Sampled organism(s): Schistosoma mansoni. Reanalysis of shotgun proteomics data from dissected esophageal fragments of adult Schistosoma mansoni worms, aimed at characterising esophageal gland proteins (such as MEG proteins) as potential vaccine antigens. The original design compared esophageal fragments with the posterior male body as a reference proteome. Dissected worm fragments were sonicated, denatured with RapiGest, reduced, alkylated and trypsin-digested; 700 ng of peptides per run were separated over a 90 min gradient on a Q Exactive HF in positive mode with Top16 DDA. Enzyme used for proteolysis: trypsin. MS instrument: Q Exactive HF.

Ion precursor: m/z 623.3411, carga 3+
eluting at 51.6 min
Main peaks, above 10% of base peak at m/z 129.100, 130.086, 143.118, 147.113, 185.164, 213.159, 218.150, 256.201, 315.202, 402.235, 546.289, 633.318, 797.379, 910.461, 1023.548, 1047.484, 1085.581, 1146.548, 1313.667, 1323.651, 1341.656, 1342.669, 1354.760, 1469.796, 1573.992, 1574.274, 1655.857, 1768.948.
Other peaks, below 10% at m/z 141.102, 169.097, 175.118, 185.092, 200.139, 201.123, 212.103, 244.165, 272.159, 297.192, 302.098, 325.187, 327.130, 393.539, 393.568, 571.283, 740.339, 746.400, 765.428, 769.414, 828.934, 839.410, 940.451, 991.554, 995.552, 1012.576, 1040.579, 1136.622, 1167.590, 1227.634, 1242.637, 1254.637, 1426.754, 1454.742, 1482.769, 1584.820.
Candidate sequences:
1) VLADDLRPELISGSSPAK (prob. 99%)
PTMs: none | Chemical formula: C81H138N22O28 | Mass error: -1.9 ppm | Intensity explained: 57% | Backbone bonds with an ion: 13 of 17 | Measured neutral mass: 1867.001 Da
Identified fragments: 130.086 [y1-NH3], 141.102 [internal PA-CO], 147.113 [y1], 169.097 [internal PA], 185.092 [internal SP], 185.164 [a2], 200.139 [y2-H2O], 201.123 [y2-NH3], 213.159 [b2], 218.150 [y2], 256.201 [a3], 297.192 [y3-H2O], 302.098 [internal ADD], 315.202 [y3], 402.235 [y4], 546.289 [y6], 633.318 [y7], 746.400 [y8], 765.428 [b7-H2O], 1085.581 [y11], 1354.760 [y13], 1469.796 [y14], 1584.820 [y15], 1655.857 [y16], 1768.948 [y17]